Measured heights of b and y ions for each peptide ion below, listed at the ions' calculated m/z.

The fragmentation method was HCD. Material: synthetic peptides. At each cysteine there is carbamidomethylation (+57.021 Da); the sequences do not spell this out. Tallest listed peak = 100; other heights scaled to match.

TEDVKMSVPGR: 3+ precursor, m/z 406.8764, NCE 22
165.100 28 y3(2+)
175.119 6 y1
231.098 29 b2
232.140 4 y2
329.193 100 y3
346.124 9 b3
387.718 17 y7(2+)
396.184 5 b7(2+)
428.262 5 y4
437.252 17 y8(2+)
445.193 5 b4
445.718 1 b8(2+)
494.766 89 y9(2+)
515.294 20 y5
559.287 34 y10(2+)
573.288 1 b5
646.334 20 y6
704.328 2 b6
791.360 16 b7
890.429 4 b8

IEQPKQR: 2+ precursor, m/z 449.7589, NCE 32
175.119 30 y1
243.134 18 b2
264.666 7 y4(2+)
303.178 7 y2
328.696 3 y5(2+)
371.193 5 b3
393.217 10 y6(2+)
431.272 5 y3
528.325 100 y4
656.384 34 y5
785.426 28 y6

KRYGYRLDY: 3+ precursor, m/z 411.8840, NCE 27
182.081 100 y1
297.108 24 y2
412.730 18 b6(2+)
469.272 9 b7(2+)
526.785 85 b8(2+)
553.275 55 y8(2+)
566.293 15 y4
729.357 6 y5
786.378 9 y6
949.441 6 y7

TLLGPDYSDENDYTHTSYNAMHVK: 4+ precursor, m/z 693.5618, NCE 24
147.113 3 y1
215.139 100 b2
246.181 3 y2
328.223 19 b3
383.240 5 y3
385.245 12 b4
484.563 1 y12(3+)
514.281 5 y4
585.318 5 y5
594.285 7 y10(2+)
597.324 16 b6
603.934 1 y15(3+)
642.276 5 y16(3+)
644.809 9 y11(2+)
671.287 8 y17(3+)
699.361 8 y6
725.641 3 y18(3+)
726.340 20 y12(2+)
760.388 12 b7
783.854 26 y13(2+)
796.334 74 y20(3+)
815.341 91 y21(3+)
840.875 46 y14(2+)
853.036 93 y22(3+)
862.424 4 y7
905.397 23 y15(2+)
911.892 1 b16(2+)
949.456 5 y8
955.408 3 b17(2+)
962.447 7 b9
962.910 39 y16(2+)
1006.426 39 y17(2+)
1050.504 5 y9
1087.958 16 y18(2+)
1091.489 3 b10
1145.471 8 y19(2+)
1187.563 3 y10
1193.998 1 y20(2+)
1195.000 3 b21(2+)
1222.508 3 y21(2+)

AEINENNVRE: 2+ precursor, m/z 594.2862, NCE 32
201.087 53 b2
304.162 14 y2
314.171 4 b3
403.230 7 y3
437.704 3 y7(2+)
517.273 12 y4
631.316 37 y5
760.358 36 y6
874.401 100 y7
987.485 42 y8

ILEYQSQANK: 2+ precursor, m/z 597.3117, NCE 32
147.113 5 y1
227.175 72 b2
261.156 12 y2
332.193 17 y3
356.218 18 b3
419.706 4 y7(2+)
460.251 9 y4
519.281 2 b4
540.770 2 y9(2+)
547.283 45 y5
675.342 25 y6
838.405 62 y7
967.448 100 y8
1080.532 28 y9

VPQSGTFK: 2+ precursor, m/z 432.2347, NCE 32
147.113 16 y1
197.128 6 b2
294.181 11 y2
382.701 100 y7(2+)
452.250 7 y4
539.282 37 y5
667.341 27 y6
764.394 27 y7

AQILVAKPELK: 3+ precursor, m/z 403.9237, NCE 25
147.113 15 y1
200.103 76 b2
243.650 5 y4(2+)
260.197 39 y2
307.697 3 y5(2+)
313.187 11 b3
343.216 8 y6(2+)
392.750 43 y7(2+)
426.271 1 b4
449.292 63 y8(2+)
486.292 44 y4
505.834 100 y9(2+)
569.863 13 y10(2+)
596.377 2 b6
614.387 13 y5
685.424 46 y6
784.493 46 y7
897.577 11 y8

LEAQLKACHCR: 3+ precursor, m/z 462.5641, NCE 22
243.134 20 b2
314.171 2 b3
416.189 2 y6(2+)
472.731 6 y7(2+)
536.761 7 y8(2+)
572.279 100 y9(2+)
636.800 32 y10(2+)
703.276 2 y5

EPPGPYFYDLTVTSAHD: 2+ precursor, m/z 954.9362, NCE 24
227.103 7 b2
271.104 7 y2
342.141 4 y3
429.173 10 y4
530.221 30 y5
629.289 11 y6
730.337 14 y7
764.851 22 y13(2+)
841.888 100 y15(2+)
843.421 9 y8
888.417 2 b16(2+)
890.415 25 y16(2+)
958.448 20 y9
1121.511 27 y10
1268.579 25 y11
1431.643 4 y12
1528.695 8 y13
1585.717 6 y14
1682.770 13 y15

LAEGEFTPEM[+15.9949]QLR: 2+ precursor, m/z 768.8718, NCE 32
175.119 6 y1
185.128 30 b2
288.203 3 y2
314.171 7 b3
371.193 5 b4
395.200 11 y6(2+)
416.262 3 y3
445.724 3 y7(2+)
500.235 6 b5
563.297 5 y4
647.304 2 b6
692.340 3 y5
712.330 1 y12(2+)
748.351 2 b7
789.392 100 y6
890.440 42 y7
1037.508 40 y8
1166.551 6 y9
1223.573 20 y10
1352.615 7 y11
1423.652 1 y12